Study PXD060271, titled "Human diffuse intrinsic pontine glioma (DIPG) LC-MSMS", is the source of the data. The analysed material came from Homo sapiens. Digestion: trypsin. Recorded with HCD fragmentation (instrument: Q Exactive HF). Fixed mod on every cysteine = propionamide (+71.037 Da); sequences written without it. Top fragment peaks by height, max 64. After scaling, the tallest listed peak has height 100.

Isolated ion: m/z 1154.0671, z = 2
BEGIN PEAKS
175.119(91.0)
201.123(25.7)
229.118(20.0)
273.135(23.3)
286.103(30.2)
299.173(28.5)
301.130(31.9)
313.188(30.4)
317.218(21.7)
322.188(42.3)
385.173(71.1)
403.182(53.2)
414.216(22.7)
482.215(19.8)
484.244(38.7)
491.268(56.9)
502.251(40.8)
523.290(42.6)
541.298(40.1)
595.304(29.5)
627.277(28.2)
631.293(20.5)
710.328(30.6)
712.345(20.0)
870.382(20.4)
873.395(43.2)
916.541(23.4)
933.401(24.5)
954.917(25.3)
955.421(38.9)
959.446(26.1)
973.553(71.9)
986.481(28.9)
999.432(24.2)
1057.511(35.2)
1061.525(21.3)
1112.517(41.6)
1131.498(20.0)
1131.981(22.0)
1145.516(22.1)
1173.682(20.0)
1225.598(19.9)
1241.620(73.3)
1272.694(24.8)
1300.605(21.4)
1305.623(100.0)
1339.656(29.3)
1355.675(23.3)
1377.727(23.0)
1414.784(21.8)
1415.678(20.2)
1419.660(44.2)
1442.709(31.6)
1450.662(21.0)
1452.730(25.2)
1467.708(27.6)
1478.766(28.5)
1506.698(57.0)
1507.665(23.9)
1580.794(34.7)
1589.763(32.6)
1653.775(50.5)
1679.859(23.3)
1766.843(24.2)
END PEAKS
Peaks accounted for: 317.22 y3, 491.27 y4, 1061.53 y9, 1305.62 y11, 1419.66 y12, 710.33 y12²⁺, 1506.70 y13, 1653.78 y14, 1766.84 y15, 541.30 b5, 1241.62 y11-CH4SO, 1589.76 y14-CH4SO, 523.29 b5-H2O, 299.17 LNA internal
ID: ELLNALFSNPM(+15.99)DDNLICAVK, 90%
Modifications: oxidation on M11 | Molecular formula: C100H163N25O33S2 | Mass error: -3.9 ppm | Share of listed intensity explained: 29% | Bond coverage: 8 of 19 | Order not fixed by the main ion series: E1-A5, P10-M11, D12-I16, A18-K20